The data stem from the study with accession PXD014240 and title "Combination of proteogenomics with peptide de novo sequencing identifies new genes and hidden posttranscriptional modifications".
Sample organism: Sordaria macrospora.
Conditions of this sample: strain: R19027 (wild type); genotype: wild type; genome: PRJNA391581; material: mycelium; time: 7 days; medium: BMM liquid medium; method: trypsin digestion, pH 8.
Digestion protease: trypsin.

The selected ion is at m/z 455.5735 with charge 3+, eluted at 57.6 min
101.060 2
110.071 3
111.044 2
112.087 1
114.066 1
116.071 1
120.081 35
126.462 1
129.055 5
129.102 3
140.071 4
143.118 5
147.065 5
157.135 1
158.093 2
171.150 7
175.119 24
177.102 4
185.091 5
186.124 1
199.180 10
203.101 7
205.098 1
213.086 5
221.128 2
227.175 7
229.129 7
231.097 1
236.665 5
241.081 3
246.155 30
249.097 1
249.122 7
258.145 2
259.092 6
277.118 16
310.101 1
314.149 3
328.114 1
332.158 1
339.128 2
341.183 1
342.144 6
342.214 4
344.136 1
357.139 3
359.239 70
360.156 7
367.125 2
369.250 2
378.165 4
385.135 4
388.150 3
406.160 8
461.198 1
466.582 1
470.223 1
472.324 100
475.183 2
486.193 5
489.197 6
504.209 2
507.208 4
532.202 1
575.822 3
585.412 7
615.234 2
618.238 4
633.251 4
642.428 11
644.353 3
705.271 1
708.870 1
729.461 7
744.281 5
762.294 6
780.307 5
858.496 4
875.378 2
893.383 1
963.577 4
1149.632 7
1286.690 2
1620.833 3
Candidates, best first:
1. ETFEESGILLAR (99%)
Chemical formula: C60H97N15O21 | Monoisotopic mass: 1363.6983 Da | Share of listed intensity explained: 77% | Bonds covered: 10 of 11 | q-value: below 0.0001 | Protein: Nudix hydrolase domain-containing protein (SMACR_04911, A0A8S8ZLJ3) | Protein's organism: Sordaria macrospora | Measured neutral mass: 1363.699 Da | Residues the ladder does not order: E1-T2
Ion assignments: 112.087 immonium R-NH3 | 120.081 immonium F | 158.093 y(1)-NH3 | 175.119 y(1) | 199.180 internal-IL-CO | 203.101 a(2) | 213.086 b(2)-H2O | 221.128 internal-TF-CO | 227.175 internal-IL | 229.129 y(2)-NH3 | 231.097 b(2) | 236.665 y(4)++ | 241.081 internal-EE-H2O | 246.155 y(2) | 249.122 internal-TF | 258.145 internal-SGI | 259.092 internal-EE | 277.118 internal-FE | 342.214 y(3)-NH3 | 359.239 y(3) | 360.156 b(3)-H2O | 378.165 b(3) | 388.150 internal-FEE-H2O | 406.160 internal-FEE | 472.324 y(4) | 489.197 b(4)-H2O | 507.208 b(4) | 585.412 y(5) | 618.238 b(5)-H2O | 642.428 y(6) | 705.271 b(6)-H2O | 729.461 y(7) | 762.294 b(7)-H2O | 780.307 b(7) | 858.496 y(8) | 875.378 b(8)-H2O | 893.383 b(8)